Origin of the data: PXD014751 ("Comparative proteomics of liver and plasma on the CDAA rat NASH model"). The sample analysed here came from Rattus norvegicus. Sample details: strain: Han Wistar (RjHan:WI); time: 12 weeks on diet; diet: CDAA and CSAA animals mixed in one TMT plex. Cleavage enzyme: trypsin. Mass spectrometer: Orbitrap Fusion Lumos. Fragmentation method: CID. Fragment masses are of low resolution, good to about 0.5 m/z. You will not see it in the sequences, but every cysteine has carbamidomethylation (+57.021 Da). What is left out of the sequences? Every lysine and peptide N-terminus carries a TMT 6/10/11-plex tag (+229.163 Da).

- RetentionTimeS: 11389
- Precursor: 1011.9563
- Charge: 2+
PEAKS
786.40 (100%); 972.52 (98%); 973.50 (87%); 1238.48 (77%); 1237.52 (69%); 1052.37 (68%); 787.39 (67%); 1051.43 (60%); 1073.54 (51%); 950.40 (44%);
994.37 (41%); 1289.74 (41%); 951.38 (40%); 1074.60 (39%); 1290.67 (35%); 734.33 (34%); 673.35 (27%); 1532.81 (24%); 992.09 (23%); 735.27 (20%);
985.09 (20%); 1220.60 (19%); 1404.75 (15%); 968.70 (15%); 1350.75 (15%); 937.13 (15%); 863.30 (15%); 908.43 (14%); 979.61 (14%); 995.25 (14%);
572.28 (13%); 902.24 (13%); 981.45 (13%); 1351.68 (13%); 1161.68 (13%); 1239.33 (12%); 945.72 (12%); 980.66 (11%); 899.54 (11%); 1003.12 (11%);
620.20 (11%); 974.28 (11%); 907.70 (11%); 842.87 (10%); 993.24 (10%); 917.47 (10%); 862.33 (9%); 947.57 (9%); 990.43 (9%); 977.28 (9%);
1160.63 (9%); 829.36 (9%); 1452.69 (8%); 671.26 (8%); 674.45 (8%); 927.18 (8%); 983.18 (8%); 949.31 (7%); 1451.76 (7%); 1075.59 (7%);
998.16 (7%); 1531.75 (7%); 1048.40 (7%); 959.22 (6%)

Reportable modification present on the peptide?
No, nothing to report.

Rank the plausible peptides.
{"DNLTLWTSENQGDEGD": "99%"}

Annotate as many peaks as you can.
620.20 y6+; 734.33 y7+; 863.30 y8+; 950.40 y9+; 1051.43 y10+; 1237.52 y11+; 1451.76 y13+; 572.28 b3+; 673.35 b4+; 786.40 b5+; 972.52 b6+; 1073.54 b7+; 1160.63 b8+; 1289.74 b9+; 1531.75 b11+; 1003.12 parent-H2O++; 674.45 b4+ 13C; 735.27 y7+ 13C; 1074.60 b7+ 13C; 1290.67 b9+ 13C

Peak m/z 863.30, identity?
What appears at m/z 863.30 is y8+, namely the last 8 residues (ENQGDEGD), charge 1+.